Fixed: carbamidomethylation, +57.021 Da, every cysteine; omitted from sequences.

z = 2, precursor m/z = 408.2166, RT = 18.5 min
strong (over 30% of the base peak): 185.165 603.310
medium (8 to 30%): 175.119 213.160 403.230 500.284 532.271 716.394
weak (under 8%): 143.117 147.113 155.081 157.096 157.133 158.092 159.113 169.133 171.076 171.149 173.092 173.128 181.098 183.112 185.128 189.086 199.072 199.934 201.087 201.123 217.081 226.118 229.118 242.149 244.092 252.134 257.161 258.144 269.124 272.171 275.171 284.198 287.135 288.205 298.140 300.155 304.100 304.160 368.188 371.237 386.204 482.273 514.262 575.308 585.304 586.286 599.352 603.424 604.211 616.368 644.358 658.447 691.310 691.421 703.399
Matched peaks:
| m/z | ion |
|---|---|
| 158.092 | y1-NH3 |
| 175.119 | y1 |
| 189.086 | a2 |
| 199.072 | b2-H2O |
| 217.081 | b2 |
| 272.171 | y2 |
| 298.140 | b3-H2O |
| 371.237 | y3 |
| 482.273 | y4-H2O |
| 500.284 | y4 |
| 599.352 | y5 |
Best hit: ESVEVPR
Probability correct: 95%
Molecular formula: C34H58N10O13; Calculated monoisotopic mass: 814.4185 Da; Cleavages seen: 5 of 6; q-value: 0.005; Taxon: Bos taurus; Observed mass: 814.419 Da; Order not fixed by the main ion series: E1-S2

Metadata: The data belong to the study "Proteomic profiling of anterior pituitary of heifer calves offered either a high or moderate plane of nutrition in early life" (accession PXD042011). Biological source: Bos taurus. Protease for the digest: trypsin. Acquired on Q Exactive HF with HCD.